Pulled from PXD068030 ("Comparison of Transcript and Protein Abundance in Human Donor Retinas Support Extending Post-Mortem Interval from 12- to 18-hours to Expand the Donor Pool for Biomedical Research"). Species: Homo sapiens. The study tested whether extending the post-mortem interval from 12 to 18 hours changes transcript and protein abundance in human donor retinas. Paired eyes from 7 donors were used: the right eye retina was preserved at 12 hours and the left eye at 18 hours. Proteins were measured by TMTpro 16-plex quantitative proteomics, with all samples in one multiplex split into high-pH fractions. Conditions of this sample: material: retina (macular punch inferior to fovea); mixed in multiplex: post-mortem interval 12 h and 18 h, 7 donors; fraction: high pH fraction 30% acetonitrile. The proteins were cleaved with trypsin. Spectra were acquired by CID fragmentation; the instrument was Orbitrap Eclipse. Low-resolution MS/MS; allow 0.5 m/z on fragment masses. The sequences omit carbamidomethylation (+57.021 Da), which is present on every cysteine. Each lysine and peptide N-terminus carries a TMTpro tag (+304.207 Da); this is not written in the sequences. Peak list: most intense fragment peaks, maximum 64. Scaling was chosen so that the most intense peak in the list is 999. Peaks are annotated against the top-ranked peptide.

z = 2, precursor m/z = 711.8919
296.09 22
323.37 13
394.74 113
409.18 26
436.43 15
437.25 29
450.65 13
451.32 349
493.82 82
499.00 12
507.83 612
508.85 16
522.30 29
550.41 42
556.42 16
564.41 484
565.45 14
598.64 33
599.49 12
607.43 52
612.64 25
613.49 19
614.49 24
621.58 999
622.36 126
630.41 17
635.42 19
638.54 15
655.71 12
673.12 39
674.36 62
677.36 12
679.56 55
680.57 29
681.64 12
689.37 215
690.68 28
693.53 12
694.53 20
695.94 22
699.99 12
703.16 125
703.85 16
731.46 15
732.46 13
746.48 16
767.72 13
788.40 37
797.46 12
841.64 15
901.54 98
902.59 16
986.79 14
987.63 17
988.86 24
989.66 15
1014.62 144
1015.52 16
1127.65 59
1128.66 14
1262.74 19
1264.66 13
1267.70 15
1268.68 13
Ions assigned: 296.09 y2+ +NY | 409.18 y3+ +L | 522.30 y4+ +L | 674.36 b3+ +MTH | 788.40 b4+ +N | 394.74 b4++ | 901.54 b5+ +L | 451.32 b5++ | 1014.62 b6+ +L | 507.83 b6++ | 1127.65 b7+ +L | 564.41 b7++ | 621.58 b8++ +N | 703.16 precursor-H2O++ | 902.59 b5+ isotope | 1015.52 b6+ isotope | 1128.66 b7+ isotope
Putative IDs: {"MTHNLLLNY": 0.99}
Modifications: only the fixed ones | Calculated mass: 1421.7662 Da | Intensity explained: 71% | Cleavages seen: 6 of 8 | Neutral mass: 1421.769 Da | Order not shown by the fragments: M1-H3